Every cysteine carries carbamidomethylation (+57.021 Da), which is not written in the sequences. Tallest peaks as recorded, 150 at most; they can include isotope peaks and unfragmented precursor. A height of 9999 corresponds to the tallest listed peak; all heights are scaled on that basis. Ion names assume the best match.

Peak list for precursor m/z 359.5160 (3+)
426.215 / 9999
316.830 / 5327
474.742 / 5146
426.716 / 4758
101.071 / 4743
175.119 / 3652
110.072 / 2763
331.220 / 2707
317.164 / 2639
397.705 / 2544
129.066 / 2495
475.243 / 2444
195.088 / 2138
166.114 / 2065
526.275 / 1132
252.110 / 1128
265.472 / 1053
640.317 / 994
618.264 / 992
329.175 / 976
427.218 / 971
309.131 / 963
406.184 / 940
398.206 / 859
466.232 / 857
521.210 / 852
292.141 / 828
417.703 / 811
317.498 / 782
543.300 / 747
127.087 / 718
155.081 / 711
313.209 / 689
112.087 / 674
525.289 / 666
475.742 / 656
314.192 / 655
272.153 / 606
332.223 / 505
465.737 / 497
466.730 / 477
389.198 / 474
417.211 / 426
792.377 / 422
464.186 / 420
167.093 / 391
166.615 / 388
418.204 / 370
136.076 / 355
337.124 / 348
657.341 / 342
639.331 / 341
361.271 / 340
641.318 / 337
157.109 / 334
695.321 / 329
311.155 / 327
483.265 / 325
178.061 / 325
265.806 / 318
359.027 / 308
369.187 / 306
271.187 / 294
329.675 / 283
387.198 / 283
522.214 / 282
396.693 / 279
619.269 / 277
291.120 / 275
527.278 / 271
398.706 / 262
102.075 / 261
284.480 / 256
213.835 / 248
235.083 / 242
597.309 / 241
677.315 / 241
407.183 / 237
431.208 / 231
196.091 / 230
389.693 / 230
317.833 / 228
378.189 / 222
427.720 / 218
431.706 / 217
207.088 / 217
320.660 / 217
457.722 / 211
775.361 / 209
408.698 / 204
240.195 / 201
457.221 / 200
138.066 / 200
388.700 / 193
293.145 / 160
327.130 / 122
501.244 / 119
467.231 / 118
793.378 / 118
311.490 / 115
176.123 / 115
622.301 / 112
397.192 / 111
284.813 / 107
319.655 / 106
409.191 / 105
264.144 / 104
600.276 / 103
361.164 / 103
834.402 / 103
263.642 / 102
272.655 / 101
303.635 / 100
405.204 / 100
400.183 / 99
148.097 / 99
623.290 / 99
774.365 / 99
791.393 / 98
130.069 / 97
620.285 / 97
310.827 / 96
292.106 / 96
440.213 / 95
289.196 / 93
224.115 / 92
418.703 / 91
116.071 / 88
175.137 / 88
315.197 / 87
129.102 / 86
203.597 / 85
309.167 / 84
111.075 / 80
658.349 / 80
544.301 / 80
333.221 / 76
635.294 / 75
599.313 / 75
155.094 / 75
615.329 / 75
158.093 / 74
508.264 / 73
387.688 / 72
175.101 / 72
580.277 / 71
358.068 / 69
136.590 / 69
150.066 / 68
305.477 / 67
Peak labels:
426.215	y7++
316.830	y8+++
474.742	y8++
426.716	y7++ isotope
101.071	a2
175.119	y1
110.072	imm(H)
331.220	y2
317.164	y8+++ isotope
397.705	y6++
129.066	b2
475.243	y8++ isotope
195.088	int GH
166.114	y2++
526.275	y4-NH3
252.110	int HN
640.317	y5-NH3
618.264	int PGHNPD
329.175	y5++
427.218	y7++ 2nd isotope
309.131	int GHN
406.184	int PGHN
398.206	y6++ isotope
466.232	y8-NH3++
292.141	int PGH
417.703	y7-NH3++
317.498	y8+++ 2nd isotope
543.300	y4
127.087	int PG-CO
155.081	int PG
313.209	y2-H2O
112.087	imm(R-NH3)
525.289	y4-H2O
475.742	y8++ 2nd isotope
314.192	y2-NH3
272.153	y4++
332.223	y2 isotope
465.737	y8-H2O++
466.730	y8-NH3++ isotope
417.211	y7-H2O++
464.186	int HNPD
167.093	int GH-CO
166.615	y2++ isotope
418.204	y7-NH3++ isotope
657.341	y5
639.331	y5-H2O
641.318	y5-NH3 isotope
157.109	y1-H2O
369.187	int PDR
329.675	y5++ isotope
619.269	int PGHNPD isotope
527.278	y4-NH3 isotope
398.706	y6++ 2nd isotope
102.075	a2 isotope
284.480	y7+++
407.183	int PGHN isotope
196.091	int GH isotope
317.833	y8+++ 3rd isotope
427.720	y7++ 3rd isotope
320.660	y5-NH3++
388.700	y6-H2O++
293.145	int PGH isotope
327.130	int NPD
467.231	y8-NH3++ 2nd isotope
176.123	y1 isotope
284.813	y7+++ isotope
834.402	y7-NH3
263.642	y4-NH3++
272.655	y4++ isotope
130.069	b2 isotope
224.115	int HN-CO
418.703	y7-NH3++ 2nd isotope
315.197	y2-NH3 isotope
111.075	imm(H) isotope
658.349	y5 isotope
544.301	y4 isotope
158.093	y1-NH3
Putative peptide: GAPGHNPDRR (0.99)
Mods: none
Molecular formula: C43H69N19O14
Theoretical neutral mass: 1075.5271 Da
Precursor mass error: -0.9 ppm
Explained intensity: 85%
Protein match: Rho GTPase-activating protein 36 (ARHGAP36, Q6ZRI8)
Taxon: Homo sapiens
Precursor neutral mass: 1075.526 Da
Residues the ladder does not order: G1-A2, P7-D8

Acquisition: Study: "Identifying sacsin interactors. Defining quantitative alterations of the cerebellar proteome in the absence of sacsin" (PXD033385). Species in the dataset: Homo sapiens and Mus musculus. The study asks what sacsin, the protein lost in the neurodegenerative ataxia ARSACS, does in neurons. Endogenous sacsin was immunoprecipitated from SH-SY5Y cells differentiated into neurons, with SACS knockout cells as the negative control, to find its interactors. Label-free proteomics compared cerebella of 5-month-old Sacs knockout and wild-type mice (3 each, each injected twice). The sample: strain: SH-SY5Y; material: SH-SY5Y cells differentiated into neurons; genotype: SACS knockout; treatment: anti-sacsin immunoprecipitation; extract: sacsin immunoprecipitation eluate; method: Q Exactive HF. Protein cleavage by trypsin. Note that fragmentation was by HCD.